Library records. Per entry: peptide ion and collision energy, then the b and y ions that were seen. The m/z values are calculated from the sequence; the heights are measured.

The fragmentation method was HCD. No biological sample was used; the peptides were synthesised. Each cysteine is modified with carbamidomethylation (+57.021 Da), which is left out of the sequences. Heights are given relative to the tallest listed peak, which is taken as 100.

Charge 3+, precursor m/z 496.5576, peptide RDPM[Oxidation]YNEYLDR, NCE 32
175.12 100 y1
185.10 7 b3++
258.62 14 b4++
272.14 51 b2
290.15 27 y2
369.19 41 b3
397.17 6 b6++
403.23 65 y3
461.69 8 b7++
516.22 59 b4
566.29 53 y4
599.76 13 b9++
608.77 9 y9++
679.29 22 b5
695.34 31 y5
922.37 16 b7
972.44 19 y7

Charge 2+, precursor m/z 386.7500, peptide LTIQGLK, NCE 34
147.11 64 y1
215.14 47 b2
260.20 25 y2
317.22 93 y3
445.28 51 y4
513.30 2 b5
558.36 82 y5
659.41 100 y6

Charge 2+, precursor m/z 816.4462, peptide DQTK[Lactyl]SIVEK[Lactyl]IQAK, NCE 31
147.11 31 y1
218.15 31 y2
244.09 85 b2
345.14 38 b3
346.21 41 y3
459.29 39 y4
544.32 3 y9++
545.26 7 b4
632.29 26 b5
644.38 10 y10++
659.41 24 y5
694.90 5 y11++
745.37 8 b6
788.45 54 y6
887.52 89 y7
973.48 2 b8
1000.60 34 y8
1087.64 100 y9
1173.60 1 b9
1287.75 26 y10
1388.80 21 y11

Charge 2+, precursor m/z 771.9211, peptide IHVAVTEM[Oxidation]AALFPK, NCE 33
147.11 10 y1
244.17 40 y2
251.15 100 b2
350.22 51 b3
391.23 16 y3
421.26 14 b4
449.23 4 b8++
484.75 4 b9++
504.32 4 y4
520.32 9 b5
575.36 4 y5
621.37 3 b6
646.39 3 y6
715.38 5 y13++
750.41 3 b7
793.43 3 y7
897.45 6 b8
922.47 3 y8
968.49 4 b9
1023.52 8 y9
1039.52 12 b10
1122.59 9 y10
1152.61 5 b11
1193.62 19 y11
1292.69 15 y12
1299.68 3 b12

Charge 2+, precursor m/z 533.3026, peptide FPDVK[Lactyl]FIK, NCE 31
147.11 54 y1
245.13 8 b2
260.20 4 y2
360.16 5 b3
407.27 7 y3
459.22 5 b4
459.77 100 y7++
607.38 9 y4
659.34 16 b5
706.45 10 y5
806.41 2 b6
821.48 46 y6
918.53 26 y7

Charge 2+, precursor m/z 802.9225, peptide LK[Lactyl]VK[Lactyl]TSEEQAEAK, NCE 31
147.11 9 y1
218.15 15 y2
314.21 100 b2
347.19 6 y3
401.24 5 b6++
413.28 33 b3
418.23 7 y4
530.28 1 b8++
546.29 8 y5
594.31 1 b9++
613.39 4 b4
629.83 1 b10++
646.32 2 y11++
675.33 4 y6
714.44 1 b5
746.38 8 y12++
801.47 1 b6
891.41 13 y8
930.51 1 b7
992.45 38 y9
1059.56 1 b8
1187.62 1 b9
1192.57 36 y10
1291.64 41 y11
1458.73 1 b12

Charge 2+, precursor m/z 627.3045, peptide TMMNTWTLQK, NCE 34
147.11 47 y1
233.10 93 b2
275.17 27 y2
364.14 3 b3
388.26 33 y3
489.30 50 y4
579.23 3 b5
675.38 38 y5
776.43 44 y6
890.47 65 y7
1021.51 100 y8
1152.55 5 y9

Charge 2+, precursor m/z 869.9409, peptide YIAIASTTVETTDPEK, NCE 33
147.11 43 y1
277.15 100 b2
348.19 82 b3
373.21 51 y3
461.28 24 b4
690.33 20 y6
819.37 25 y7
918.44 20 y8
1019.49 28 y9
1120.54 23 y10
1207.57 36 y11
1278.61 61 y12

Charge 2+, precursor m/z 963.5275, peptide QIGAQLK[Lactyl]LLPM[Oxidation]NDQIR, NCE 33
175.12 42 y1
242.15 16 b2
288.20 9 y2
370.21 23 b4
416.26 14 y3
498.27 11 b5
611.35 6 b6
889.42 100 y7
924.55 5 b8
1002.50 31 y8
1115.59 43 y9
1315.70 20 y10
1428.79 10 y11

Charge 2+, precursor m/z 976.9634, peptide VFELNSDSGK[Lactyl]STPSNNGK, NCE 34
147.11 11 y1
204.13 8 y2
247.14 44 b2
318.18 9 y3
376.19 29 b3
432.22 8 y4
519.25 10 y5
616.30 100 y6
717.35 16 y7
804.38 19 y8
1061.52 18 y10
1263.58 10 y12
1350.61 9 y13

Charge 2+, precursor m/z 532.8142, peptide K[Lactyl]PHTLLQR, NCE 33
175.12 11 y1
298.18 20 b2
303.18 2 y2
384.23 100 y6++
416.26 7 y3
432.76 37 y7++
435.24 5 b3
529.35 21 y4
536.28 1 b4
630.39 54 y5
649.37 2 b5
762.45 1 b6
767.45 53 y6
864.51 22 y7
890.51 1 b7